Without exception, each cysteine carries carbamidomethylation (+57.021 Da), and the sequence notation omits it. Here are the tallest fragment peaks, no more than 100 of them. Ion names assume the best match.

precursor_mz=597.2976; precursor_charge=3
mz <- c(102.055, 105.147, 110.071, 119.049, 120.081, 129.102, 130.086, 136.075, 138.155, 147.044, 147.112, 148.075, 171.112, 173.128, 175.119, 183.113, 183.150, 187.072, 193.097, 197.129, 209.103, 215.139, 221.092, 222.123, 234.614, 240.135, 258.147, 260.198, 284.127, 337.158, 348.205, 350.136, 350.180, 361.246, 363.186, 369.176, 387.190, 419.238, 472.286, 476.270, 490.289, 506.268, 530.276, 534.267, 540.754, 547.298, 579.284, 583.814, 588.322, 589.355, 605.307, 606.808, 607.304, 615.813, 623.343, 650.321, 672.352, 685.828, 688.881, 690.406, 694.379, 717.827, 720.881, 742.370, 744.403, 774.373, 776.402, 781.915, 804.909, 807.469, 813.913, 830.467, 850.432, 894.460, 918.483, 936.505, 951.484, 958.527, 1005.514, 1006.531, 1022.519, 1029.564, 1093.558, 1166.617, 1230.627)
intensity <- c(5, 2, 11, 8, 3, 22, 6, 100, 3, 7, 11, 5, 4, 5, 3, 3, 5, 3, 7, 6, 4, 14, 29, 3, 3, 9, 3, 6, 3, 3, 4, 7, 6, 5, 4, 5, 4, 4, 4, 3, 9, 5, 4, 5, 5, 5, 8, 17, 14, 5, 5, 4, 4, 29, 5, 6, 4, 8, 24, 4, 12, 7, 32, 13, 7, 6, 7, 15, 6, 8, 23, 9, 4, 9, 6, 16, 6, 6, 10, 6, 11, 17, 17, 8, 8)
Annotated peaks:
m/z 147.11: y1 +K
m/z 260.20: y2 +L
m/z 361.25: y3 +T
m/z 490.29: y4 +E
m/z 589.36: y5 +V
m/z 690.41: y6 +T
m/z 894.46: y8 +GM[+15.9949]
m/z 1022.52: y9 +Q
m/z 1093.56: y10 +A
m/z 1230.63: y11 +H
m/z 615.81: y11++
m/z 672.35: y12++ +I
m/z 720.88: y13++ +P
m/z 813.91: y15++ +GE
m/z 221.09: b2 +YG
m/z 350.14: b3 +E
m/z 129.10: y1-H2O
m/z 130.09: y1-NH3
m/z 830.47: y8-CH4SO
m/z 958.53: y9-CH4SO
m/z 1029.56: y10-CH4SO
m/z 1166.62: y11-CH4SO
m/z 583.81: y11-CH4SO++
m/z 606.81: y11-H2O++
m/z 607.30: y11-NH3++
m/z 688.88: y13-CH4SO++
m/z 776.40: y14-H2O++
m/z 781.92: y15-CH4SO++
m/z 804.91: y15-H2O++
m/z 193.10: a2
m/z 187.07: internal GE
m/z 197.13: internal TL-H2O
m/z 209.10: internal HA
m/z 215.14: internal TL
m/z 284.13: internal GEP
m/z 348.21: internal PIH
m/z 547.30: internal PIHAQ
m/z 102.06: Imm-E
m/z 110.07: Imm-H
m/z 136.08: Imm-Y
Likeliest peptide: YGEPIHAQGM[+15.9949]TVETLK [99%]
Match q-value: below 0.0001; Protein: Acyltransferase domain-containing protein (TGME49_240860, A0A125YWP9); Protein positions: 230-245; Precursor neutral mass: 1788.871 Da
Apparently also in the isolation window: ELTSLAPSTM[+15.9949]K (2+), giving y5 579.28, y6 650.32, y8 850.43, y9 951.48

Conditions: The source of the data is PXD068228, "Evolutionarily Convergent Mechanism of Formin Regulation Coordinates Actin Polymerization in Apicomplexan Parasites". Sampled organism(s): Toxoplasma gondii ME49. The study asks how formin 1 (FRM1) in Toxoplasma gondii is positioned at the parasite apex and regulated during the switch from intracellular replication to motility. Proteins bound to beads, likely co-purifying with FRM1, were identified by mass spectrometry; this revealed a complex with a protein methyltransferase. The sample: strain: ME49; extract: in-gel tryptic digest. Peptides were generated by digestion with trypsin. Acquisition instrument: Orbitrap Eclipse.